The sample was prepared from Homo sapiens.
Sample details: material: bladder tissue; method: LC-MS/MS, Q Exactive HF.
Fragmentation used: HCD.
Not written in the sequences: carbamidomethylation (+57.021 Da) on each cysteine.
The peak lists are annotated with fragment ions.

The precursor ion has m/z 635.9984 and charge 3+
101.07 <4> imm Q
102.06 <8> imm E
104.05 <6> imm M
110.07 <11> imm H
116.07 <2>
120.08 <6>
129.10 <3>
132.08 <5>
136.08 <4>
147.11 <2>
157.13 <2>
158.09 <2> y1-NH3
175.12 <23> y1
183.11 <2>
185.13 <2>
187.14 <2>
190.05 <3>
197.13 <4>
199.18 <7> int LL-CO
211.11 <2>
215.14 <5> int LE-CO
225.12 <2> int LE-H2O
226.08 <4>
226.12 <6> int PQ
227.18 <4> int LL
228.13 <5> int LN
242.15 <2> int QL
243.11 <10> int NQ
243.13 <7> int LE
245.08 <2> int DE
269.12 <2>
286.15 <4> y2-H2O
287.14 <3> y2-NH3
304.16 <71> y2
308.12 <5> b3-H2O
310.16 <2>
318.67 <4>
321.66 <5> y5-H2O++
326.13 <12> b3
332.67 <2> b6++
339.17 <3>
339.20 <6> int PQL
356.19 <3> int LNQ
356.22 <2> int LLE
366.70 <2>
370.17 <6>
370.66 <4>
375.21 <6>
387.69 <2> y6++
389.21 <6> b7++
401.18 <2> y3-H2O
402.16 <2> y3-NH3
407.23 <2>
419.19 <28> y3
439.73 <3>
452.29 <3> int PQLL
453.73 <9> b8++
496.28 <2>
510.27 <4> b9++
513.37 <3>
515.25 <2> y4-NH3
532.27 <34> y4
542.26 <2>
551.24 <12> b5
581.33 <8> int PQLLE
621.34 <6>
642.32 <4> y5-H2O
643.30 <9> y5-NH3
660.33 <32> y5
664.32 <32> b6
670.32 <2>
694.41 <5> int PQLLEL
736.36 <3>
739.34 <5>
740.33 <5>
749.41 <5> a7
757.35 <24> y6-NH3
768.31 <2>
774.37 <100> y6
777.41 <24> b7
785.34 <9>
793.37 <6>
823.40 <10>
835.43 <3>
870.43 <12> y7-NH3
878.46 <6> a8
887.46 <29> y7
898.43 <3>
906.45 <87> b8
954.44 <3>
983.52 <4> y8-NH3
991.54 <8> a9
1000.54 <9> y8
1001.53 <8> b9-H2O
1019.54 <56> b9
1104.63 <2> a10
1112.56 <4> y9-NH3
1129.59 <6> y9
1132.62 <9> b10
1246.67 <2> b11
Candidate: GMHPQLLELLNQLDER
P(correct): 99%
Next best: nothing close
Modified residues: none; Bonds covered: 12 of 15; Species: Homo sapiens; Measured neutral mass: 1904.973 Da; Order taken from the database: G1-H3, P4-Q5